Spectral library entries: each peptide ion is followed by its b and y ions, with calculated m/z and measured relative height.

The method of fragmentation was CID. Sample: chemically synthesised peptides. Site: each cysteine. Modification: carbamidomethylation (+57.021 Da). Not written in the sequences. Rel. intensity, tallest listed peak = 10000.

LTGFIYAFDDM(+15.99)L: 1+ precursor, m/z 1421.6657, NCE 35
    419.229:200 <b4>
    509.191:400 <y4>
    532.313:1100 <b5>
    656.260:2900 <y5>
    695.376:1899 <b6>
    727.297:6201 <y6>
    766.413:3501 <b7>
    890.360:10000 <y7>
    913.482:5298 <b8>
    1003.444:2500 <y8>
    1028.509:4900 <b9>
    1143.536:7798 <b10>
    1150.513:500 <y9>
    1207.534:3301 <y10>
    1290.571:7900 <b11>
    1308.582:900 <y11>

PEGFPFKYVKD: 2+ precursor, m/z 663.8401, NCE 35
    227.103:300 <b2>
    262.140:1200 <y2>
    361.208:200 <y3>
    431.193:200 <b4>
    524.271:1500 <y4>
    528.245:200 <b5>
    533.274:900 <b9++>
    550.792:200 <y9++>
    597.321:10000 <b10++>
    615.314:400 <y10++>
    652.366:300 <y5>
    675.314:100 <b6>
    799.435:400 <y6>
    803.409:1500 <b7>
    896.488:700 <y7>
    966.472:500 <b8>
    1065.540:5000 <b9>
    1100.578:300 <y9>

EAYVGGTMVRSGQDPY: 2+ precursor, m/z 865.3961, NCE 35
    279.134:3799 <y2>
    364.150:1200 <b3>
    394.161:1899 <y3>
    463.219:800 <b4>
    520.240:300 <b5>
    522.219:300 <y4>
    577.262:300 <b6>
    579.241:400 <y5>
    604.790:200 <b12++>
    634.290:500 <y12++>
    666.273:3000 <y6>
    668.819:300 <b13++>
    678.309:500 <b7>
    683.825:1400 <y13++>
    726.333:2300 <b14++>
    765.356:3899 <y14++>
    774.859:1899 <b15++>
    800.875:300 <y15++>
    809.350:1400 <b8>
    822.374:9302 <y7>
    908.418:2100 <b9>
    921.442:5601 <y8>
    1052.483:3601 <y9>
    1064.519:4500 <b10>
    1151.551:1200 <b11>
    1153.531:1600 <y10>
    1208.573:800 <b12>
    1210.552:2800 <y11>
    1267.574:10000 <y12>
    1336.631:3000 <b13>
    1366.642:1801 <y13>
    1451.658:8501 <b14>

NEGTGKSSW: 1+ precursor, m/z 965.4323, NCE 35
    301.114:200 <b3>
    379.161:200 <y3>
    402.162:1700 <b4>
    459.183:900 <b5>
    507.256:1600 <y4>
    564.278:4099 <y5>
    587.278:4299 <b6>
    665.325:1700 <y6>
    674.310:6699 <b7>
    722.347:10000 <y7>
    761.342:6299 <b8>
    851.389:1899 <y8>

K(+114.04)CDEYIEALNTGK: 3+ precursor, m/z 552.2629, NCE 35
    202.092:100 <b2++>
    204.134:300 <y2>
    266.658:100 <y5++>
    302.177:300 <y6++>
    305.182:800 <y3>
    366.698:1700 <y7++>
    403.176:400 <b2>
    405.658:600 <b5++>
    419.225:4199 <y4>
    423.240:2300 <y8++>
    462.200:7998 <b6++>
    504.772:800 <y9++>
    518.203:1500 <b3>
    526.721:10000 <b7++>
    532.309:6802 <y5>
    562.240:4800 <b8++>
    603.346:5898 <y6>
    618.782:4700 <b9++>
    647.245:500 <b4>
    675.803:700 <b10++>
    706.822:500 <y12++>
    726.327:1100 <b11++>
    732.389:7500 <y7>
    754.838:1000 <b12++>
    810.309:4600 <b5>
    845.473:400 <y8>
    923.393:2000 <b6>
    1052.435:200 <b7>
    1123.472:200 <b8>

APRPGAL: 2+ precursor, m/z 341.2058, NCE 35
    132.102:3401 <y1>
    169.097:600 <b2>
    203.139:600 <y2>
    240.140:100 <b5++>
    275.658:1899 <b6++>
    305.687:10000 <y6++>
    325.198:4099 <b3>
    357.213:4299 <y4>
    479.272:1200 <b5>
    513.314:2400 <y5>
    550.310:10000 <b6>
    610.367:1500 <y6>

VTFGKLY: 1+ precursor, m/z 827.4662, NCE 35
    348.192:100 <b3>
    405.213:900 <b4>
    423.260:400 <y3>
    480.282:500 <y4>
    533.308:3601 <b5>
    627.350:1200 <y5>
    646.392:10000 <b6>
    728.398:200 <y6>

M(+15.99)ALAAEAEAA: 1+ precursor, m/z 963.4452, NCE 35
    474.238:800 <b5>
    490.214:100 <y5>
    603.281:200 <b6>
    632.289:500 <y7>
    674.318:800 <b7>
    745.373:7798 <y8>
    803.360:500 <b8>
    816.410:10000 <y9>
    874.398:1899 <b9>

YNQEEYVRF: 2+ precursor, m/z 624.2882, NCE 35
    278.114:1200 <b2>
    322.187:4600 <y2>
    406.172:900 <b3>
    421.256:1899 <y3>
    485.735:1000 <y7++>
    535.215:2300 <b4>
    541.749:10000 <b8++>
    542.757:3000 <y8++>
    584.319:3601 <y4>
    664.257:1100 <b5>
    713.362:3201 <y5>
    827.321:800 <b6>
    842.404:2800 <y6>
    926.389:1500 <b7>
    970.463:3101 <y7>
    1082.490:400 <b8>
    1084.506:1100 <y8>

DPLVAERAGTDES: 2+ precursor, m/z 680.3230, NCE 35
    213.087:200 <b2>
    235.092:200 <y2>
    326.171:3701 <b3>
    350.119:400 <y3>
    425.239:4099 <b4>
    426.732:800 <b8++>
    451.167:700 <y4>
    468.207:100 <y9++>
    496.277:1899 <b5>
    505.767:200 <b10++>
    508.189:1000 <y5>
    563.280:900 <b11++>
    574.283:700 <y11++>
    579.226:1600 <y6>
    622.810:700 <y12++>
    625.319:1400 <b6>
    627.802:4800 <b12++>
    735.327:1500 <y7>
    781.420:2500 <b7>
    852.457:2900 <b8>
    864.369:2700 <y8>
    909.479:2200 <b9>
    935.406:10000 <y9>
    1010.527:1700 <b10>
    1034.475:2100 <y10>
    1125.553:1200 <b11>
    1147.559:300 <y11>

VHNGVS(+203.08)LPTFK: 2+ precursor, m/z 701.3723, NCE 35
    237.135:7002 <b2>
    254.137:300 <b5++>
    294.181:300 <y2>
    351.178:1899 <b3>
    395.229:200 <y3>
    399.193:100 <b6++>
    408.199:700 <b4>
    492.282:2900 <y4>
    504.261:200 <b8++>
    507.267:3601 <b5>
    526.287:100 <y8++>
    554.785:200 <b9++>
    583.309:2000 <y9++>
    605.366:1100 <y5>
    628.320:300 <b10++>
    651.838:4900 <y10++>
    797.379:600 <b6>
    895.477:3401 <y6>
    910.463:900 <b7>
    994.546:500 <y7>
    1051.567:2600 <y8>
    1108.563:300 <b9>
    1165.610:10000 <y9>
    1255.632:400 <b10>

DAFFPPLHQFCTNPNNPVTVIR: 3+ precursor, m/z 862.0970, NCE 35
    288.203:300 <y2>
    334.140:1000 <b3>
    342.724:100 <y6++>
    387.271:300 <y3>
    481.208:700 <b4>
    488.319:700 <y4>
    505.293:2100 <y9++>
    562.315:300 <y10++>
    578.261:100 <b5>
    587.388:200 <y5>
    612.838:100 <y11++>
    680.811:200 <b11++>
    684.440:2300 <y6>
    731.335:300 <b12++>
    766.388:100 <y13++>
    788.398:2000 <b7>
    798.483:900 <y7>
    830.417:200 <y14++>
    836.882:200 <b14++>
    893.904:400 <b15++>
    898.947:200 <y15++>
    912.526:300 <y8>
    950.925:1400 <b16++>
    999.452:200 <b17++>
    1004.015:400 <y17++>
    1009.579:3301 <y9>
    1048.986:400 <b18++>
    1052.542:10000 <y18++>
    1053.515:2700 <b9>
    1099.510:300 <b19++>
    1123.622:400 <y10>
    1126.076:1700 <y19++>
    1149.044:400 <b20++>
    1199.610:200 <y20++>
    1200.584:300 <b10>
    1205.586:800 <b21++>
    1224.670:200 <y11>
    1360.614:200 <b11>
    1461.662:200 <b12>
    1575.705:700 <b13>

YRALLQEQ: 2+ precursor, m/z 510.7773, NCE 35
    147.076:700 <y1>
    276.119:3201 <y2>
    309.192:300 <b5++>
    320.172:2000 <b2>
    373.221:700 <b6++>
    391.209:500 <b3>
    404.178:3899 <y3>
    429.246:1000 <y7++>
    437.743:3201 <b7++>
    504.293:4600 <b4>
    517.262:1000 <y4>
    617.377:7598 <b5>
    630.346:500 <y5>
    701.383:2100 <y6>
    745.436:10000 <b6>
    857.484:400 <y7>
    874.478:6299 <b7>